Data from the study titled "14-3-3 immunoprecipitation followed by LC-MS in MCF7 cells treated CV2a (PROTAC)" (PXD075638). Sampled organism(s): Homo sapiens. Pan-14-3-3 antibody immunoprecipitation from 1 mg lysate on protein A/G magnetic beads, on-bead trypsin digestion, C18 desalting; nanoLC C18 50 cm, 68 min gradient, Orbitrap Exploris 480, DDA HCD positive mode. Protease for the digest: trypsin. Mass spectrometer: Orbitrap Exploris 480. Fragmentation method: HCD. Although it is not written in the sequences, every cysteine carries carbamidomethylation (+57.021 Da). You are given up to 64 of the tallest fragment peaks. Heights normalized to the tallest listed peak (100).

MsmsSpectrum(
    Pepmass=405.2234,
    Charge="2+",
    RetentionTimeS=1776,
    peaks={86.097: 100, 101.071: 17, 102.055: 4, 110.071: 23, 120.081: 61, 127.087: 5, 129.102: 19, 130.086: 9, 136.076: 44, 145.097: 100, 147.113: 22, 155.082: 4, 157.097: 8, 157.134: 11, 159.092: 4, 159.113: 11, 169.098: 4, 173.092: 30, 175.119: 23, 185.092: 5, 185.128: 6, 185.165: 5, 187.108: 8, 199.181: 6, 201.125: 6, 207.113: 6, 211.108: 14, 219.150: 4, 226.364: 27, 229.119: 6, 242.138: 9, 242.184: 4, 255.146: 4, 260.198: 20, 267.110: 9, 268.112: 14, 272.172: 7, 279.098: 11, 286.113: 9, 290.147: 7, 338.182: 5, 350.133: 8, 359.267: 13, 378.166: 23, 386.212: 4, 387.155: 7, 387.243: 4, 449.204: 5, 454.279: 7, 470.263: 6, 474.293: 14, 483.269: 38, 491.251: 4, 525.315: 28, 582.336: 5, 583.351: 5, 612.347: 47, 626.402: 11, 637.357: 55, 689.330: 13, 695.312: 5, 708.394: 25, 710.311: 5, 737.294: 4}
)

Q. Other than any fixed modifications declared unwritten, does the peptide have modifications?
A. No, none to report.

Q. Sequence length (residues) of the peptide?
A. A total of 7 residues.

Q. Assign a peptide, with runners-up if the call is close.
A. TAYDVLK (very strong)

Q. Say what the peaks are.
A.
y1: 147.113
y2: 260.198
y3: 359.267
y4: 474.293
y5: 637.357
y6: 708.394
b2: 173.092
y1-H2O: 129.102
y1-NH3: 130.086
b2-H2O: 155.082
a2: 145.097
int YD: 279.098
int AYD: 350.133
int YDV: 378.166
int AYDV: 449.204
int YDVL: 491.251
imm. L/I: 86.097
imm. Y: 136.076